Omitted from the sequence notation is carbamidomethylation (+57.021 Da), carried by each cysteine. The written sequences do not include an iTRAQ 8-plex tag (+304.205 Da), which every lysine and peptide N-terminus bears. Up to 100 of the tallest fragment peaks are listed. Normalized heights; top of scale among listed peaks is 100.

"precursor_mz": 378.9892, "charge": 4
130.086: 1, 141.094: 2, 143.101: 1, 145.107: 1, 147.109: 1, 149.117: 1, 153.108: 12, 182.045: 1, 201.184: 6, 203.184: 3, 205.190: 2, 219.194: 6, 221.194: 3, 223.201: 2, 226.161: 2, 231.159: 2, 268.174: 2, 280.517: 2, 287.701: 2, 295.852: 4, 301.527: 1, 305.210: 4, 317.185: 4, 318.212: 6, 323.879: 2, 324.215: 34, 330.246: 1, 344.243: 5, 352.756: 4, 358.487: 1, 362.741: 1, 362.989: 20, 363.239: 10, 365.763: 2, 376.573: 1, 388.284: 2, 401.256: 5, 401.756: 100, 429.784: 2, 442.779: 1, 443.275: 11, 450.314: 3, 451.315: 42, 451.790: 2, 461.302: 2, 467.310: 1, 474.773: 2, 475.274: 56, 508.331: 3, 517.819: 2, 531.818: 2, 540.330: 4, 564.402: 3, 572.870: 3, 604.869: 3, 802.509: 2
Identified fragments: y1 +K (451.315), y1^2 (226.161), y2 +I (564.402), b1^2 +R (231.159), b2^2 +I (287.701), b3^2 +L (344.243), b4 +D (802.509), b4^2 (401.756), b5^2 +M[Oxidation] (475.274), b6^2 +I (531.818), y6-H2O^2 (517.819), precursor-CH4SO^4 (362.989), intact tag (305.210), precursor-CH4SO^4 M+1 (363.239)
Top hit: RILDM[Oxidation]IK [almost certain, 99%]
Mods: oxidation on M5; Precursor error: -2.8 ppm; Share of listed intensity explained: 62%; Backbone bonds with an ion: 6 of 6; Source protein: 60S ribosomal protein L36 (PHATRDRAFT_18859, B7FTL3); Protein positions: 55-61; Organism: Phaeodactylum tricornutum; Order not shown by the fragments: none

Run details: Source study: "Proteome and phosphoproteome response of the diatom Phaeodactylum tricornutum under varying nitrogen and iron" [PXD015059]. Sample species: Phaeodactylum tricornutum. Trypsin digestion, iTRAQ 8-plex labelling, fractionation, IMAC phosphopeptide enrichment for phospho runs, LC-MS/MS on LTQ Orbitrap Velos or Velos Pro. Sample details: material: cells. The enzyme used for digestion was trypsin. What were the spectra measured on? LTQ Orbitrap Velos.